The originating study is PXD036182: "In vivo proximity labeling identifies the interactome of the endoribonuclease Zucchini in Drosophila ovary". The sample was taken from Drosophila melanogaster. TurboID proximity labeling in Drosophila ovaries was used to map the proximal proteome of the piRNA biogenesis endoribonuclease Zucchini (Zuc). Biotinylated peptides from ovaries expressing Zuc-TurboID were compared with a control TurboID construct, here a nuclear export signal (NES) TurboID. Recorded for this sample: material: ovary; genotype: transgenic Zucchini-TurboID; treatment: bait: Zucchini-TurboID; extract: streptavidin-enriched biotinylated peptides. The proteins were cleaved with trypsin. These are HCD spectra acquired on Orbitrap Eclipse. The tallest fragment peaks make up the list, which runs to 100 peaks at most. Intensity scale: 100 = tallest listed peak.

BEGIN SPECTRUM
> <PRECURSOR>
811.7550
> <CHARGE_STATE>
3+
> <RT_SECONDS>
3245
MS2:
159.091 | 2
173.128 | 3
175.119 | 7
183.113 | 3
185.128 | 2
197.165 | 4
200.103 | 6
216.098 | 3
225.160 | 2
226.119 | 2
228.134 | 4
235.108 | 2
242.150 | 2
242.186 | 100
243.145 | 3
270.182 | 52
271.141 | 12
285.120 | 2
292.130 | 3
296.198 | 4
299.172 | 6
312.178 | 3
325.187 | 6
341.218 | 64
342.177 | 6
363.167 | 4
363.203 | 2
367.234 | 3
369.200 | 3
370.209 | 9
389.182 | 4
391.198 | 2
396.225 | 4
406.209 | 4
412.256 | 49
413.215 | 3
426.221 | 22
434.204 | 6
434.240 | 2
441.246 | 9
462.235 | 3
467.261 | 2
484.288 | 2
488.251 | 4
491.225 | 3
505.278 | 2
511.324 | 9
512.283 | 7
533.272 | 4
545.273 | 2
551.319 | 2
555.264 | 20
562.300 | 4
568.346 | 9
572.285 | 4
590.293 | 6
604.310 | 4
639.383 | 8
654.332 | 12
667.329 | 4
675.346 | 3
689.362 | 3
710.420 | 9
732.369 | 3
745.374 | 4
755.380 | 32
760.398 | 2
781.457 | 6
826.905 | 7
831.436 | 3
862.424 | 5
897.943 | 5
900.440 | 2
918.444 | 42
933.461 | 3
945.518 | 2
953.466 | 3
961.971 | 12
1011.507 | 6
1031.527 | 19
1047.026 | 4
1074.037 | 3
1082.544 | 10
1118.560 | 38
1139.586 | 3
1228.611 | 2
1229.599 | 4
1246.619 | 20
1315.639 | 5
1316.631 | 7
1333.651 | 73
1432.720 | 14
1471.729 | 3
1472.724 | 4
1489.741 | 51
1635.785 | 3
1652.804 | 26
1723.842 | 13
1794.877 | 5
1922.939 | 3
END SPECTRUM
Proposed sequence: (+57.02)-VLAAVGAAAYGVSQSLYTVEGGHR
Confidence in the match: likely, 75%
Marked peaks:
242.186  a2
1333.651  y12
341.218  b3
270.182  b2
1489.741  y14
412.256  b4
918.444  y8
1118.560  y10
755.380  y7
1652.804  y15
426.221  y4
1246.619  y11
555.264  y5
1031.527  y9
1432.720  y13
1723.842  y16
271.141  int GAAA
654.332  y6
961.971  y19²⁺
1082.544  y22²⁺
511.324  b5
568.346  b6
710.420  b8
639.383  b7
1316.631  y12-NH3
826.905  y15²⁺
175.119  y1
200.103  int GAA
1011.507  y20²⁺
781.457  b9
299.172  int AAVG
1794.877  y17
862.424  y16²⁺
897.943  y17²⁺
1315.639  y12-H2O
745.374  y14²⁺
1472.724  y14-NH3
228.134  int AVG
363.167  int AAYG
1229.599  y11-NH3
1047.026  y21²⁺
667.329  y12²⁺
292.130  int AYG
216.098  int SQ
953.466  y19-NH3²⁺
933.461  y18²⁺
312.178  y2
1074.037  y22-NH3²⁺
1471.729  y14-H2O
369.200  y3
1922.939  y19
1635.785  y15-NH3
235.108  int AY
900.440  y8-H2O
1228.611  y11-H2O
391.198  int AYGV
185.128  int LA
242.150  int AAV